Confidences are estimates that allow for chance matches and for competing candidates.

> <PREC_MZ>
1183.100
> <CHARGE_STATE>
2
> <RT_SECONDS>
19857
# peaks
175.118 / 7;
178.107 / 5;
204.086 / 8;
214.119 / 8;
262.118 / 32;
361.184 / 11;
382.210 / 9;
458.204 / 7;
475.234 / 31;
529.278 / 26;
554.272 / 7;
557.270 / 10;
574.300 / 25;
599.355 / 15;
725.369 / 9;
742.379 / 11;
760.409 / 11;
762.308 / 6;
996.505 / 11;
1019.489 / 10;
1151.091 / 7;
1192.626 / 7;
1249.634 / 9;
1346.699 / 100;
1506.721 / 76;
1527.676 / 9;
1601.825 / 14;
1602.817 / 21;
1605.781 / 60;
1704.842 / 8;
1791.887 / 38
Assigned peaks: 996.505: y9; 1192.626: y11; 1249.634: y12; 1346.699: y13; 1506.721: y14; 1605.781: y15; 1704.842: y16; 262.118: b2; 361.184: b3; 475.234: b4; 574.300: b5; 760.409: b7; 1019.489: b9; 1791.887: b17; 458.204: b4-NH3; 557.270: b5-NH3; 742.379: b7-H2O; 214.119: int NV
Peptide matches:
- FNVNVSVVC[Carbamidomethyl]PGPVSTSFVDNVK [99%]
Bonds covered: 12 of 21 | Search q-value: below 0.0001 | From protein: Retinol dehydrogenase 8 (TRIADDRAFT_63470, B3RJC7) | Position in protein: 174-195

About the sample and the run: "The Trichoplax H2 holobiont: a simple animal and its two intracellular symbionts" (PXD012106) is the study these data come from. Taxonomy: Trichoplax sp. H2. Experimental condition: material: whole animals. Protease used: trypsin. The peptide ions were fragmented by HCD; the mass spectrometer was Q Exactive.